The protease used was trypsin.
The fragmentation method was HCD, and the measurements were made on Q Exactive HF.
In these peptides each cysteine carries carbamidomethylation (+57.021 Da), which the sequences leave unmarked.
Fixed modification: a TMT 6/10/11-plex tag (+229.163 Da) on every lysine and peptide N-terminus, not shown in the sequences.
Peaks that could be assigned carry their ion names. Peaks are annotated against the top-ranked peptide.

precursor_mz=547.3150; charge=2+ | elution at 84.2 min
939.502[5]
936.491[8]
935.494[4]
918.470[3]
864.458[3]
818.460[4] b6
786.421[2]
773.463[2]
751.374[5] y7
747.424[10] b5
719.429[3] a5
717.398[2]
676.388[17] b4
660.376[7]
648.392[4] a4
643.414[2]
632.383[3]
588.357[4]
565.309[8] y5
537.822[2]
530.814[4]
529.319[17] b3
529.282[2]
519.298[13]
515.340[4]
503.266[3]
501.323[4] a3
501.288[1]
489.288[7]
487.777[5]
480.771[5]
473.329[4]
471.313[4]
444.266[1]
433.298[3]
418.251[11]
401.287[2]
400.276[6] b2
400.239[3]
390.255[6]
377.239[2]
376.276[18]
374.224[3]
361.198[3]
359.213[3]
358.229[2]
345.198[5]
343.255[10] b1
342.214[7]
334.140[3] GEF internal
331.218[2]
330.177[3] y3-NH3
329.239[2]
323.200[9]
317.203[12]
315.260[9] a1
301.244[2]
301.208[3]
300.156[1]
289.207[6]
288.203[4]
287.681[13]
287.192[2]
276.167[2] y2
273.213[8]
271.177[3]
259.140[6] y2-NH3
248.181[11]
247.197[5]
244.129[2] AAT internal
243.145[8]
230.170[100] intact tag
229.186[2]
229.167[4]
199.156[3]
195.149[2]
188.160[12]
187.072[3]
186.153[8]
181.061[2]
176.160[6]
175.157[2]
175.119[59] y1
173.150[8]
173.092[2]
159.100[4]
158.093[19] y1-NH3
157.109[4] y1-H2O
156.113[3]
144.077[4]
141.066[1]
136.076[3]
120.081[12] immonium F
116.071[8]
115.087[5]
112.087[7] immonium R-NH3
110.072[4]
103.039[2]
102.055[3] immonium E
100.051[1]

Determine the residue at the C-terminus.
R (arginine).

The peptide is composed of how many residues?
It has 8 residues.

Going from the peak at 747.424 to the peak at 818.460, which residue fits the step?
Difference 71.036, in line with alanine (A) (residue mass 71.037).

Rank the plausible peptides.
  LGEFAATR (very strong)

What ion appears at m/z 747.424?
The ion at m/z 747.424 is b5, corresponding to the first 5 residues (LGEFA), charge 1+.

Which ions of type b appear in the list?
b1, b2, b3, b4, b5 and b6.

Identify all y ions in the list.
y1, y2, y5 and y7.

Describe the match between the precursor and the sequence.
theoretical_mz=547.3138; error=+2.2 ppm.